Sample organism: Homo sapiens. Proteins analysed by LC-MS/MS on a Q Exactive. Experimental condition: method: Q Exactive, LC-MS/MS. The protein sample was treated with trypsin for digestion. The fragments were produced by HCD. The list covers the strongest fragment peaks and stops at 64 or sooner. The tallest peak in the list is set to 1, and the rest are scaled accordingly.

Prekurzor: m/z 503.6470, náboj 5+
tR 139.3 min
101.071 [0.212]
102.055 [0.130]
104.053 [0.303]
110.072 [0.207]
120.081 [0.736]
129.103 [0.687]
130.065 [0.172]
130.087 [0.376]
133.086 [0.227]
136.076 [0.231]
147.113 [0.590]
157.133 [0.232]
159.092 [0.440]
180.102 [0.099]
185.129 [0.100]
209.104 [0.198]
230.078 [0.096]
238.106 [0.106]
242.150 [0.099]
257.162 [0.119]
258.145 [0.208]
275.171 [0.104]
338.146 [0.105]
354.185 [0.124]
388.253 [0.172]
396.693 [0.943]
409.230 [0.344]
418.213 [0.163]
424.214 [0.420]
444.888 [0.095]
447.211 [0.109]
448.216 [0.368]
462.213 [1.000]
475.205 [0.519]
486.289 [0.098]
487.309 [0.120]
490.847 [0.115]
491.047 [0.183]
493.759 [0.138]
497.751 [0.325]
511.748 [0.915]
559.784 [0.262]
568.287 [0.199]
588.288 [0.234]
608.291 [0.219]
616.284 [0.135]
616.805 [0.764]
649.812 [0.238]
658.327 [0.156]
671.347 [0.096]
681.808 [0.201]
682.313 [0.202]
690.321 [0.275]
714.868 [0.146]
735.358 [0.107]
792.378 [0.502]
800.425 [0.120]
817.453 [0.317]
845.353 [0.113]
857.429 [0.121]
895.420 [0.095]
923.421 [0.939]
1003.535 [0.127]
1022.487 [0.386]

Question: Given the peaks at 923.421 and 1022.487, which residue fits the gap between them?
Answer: The gap comes to 99.066. The residue that fits is valine (V), residue mass 99.068.

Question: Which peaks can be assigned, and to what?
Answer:
y1 +K	147.11
y2 +Q	275.17
y3 +I	388.25
y7	817.45
y7^2	409.23
y8 +W	1003.54
y9^2 +D	559.78
y10^2 +N	616.81
y11^2 +M[+15.9949]	690.32
b2 +AH	209.10
b3 +E	338.15
b4 +H	475.21
b4^2	238.11
b5 +I	588.29
b6 +F	735.36
b7 +G	792.38
b7^2	396.69
b8 +M	923.42
b8^2	462.21
b9 +V	1022.49
b9^2	511.75
b10^2 +L	568.29
y1-18	129.10
y1-17	130.09
y2-18	257.16
y2-17	258.15
y7-17	800.43
y8-17^2	493.76
y10-17^2	608.29
y11-64^2	658.33
y11-17^2	681.81
a4	447.21
a8	895.42
p-64^5	490.85
internal-ND	230.08
internal-IQ	242.15
imm(Q)	101.07
imm(E)	102.06
imm(M)	104.05
imm(H)	110.07
imm(F)	120.08
imm(W)	159.09
p-64^5 M+1	491.05
y11-17^2 M+1	682.31

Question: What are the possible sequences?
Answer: AHEHIFGMVLM[+15.9949]NDWSARDIQK (prob. 99%)

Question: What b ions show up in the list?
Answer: b2, b3, b4, b5, b6, b7, b8, b9 and b10.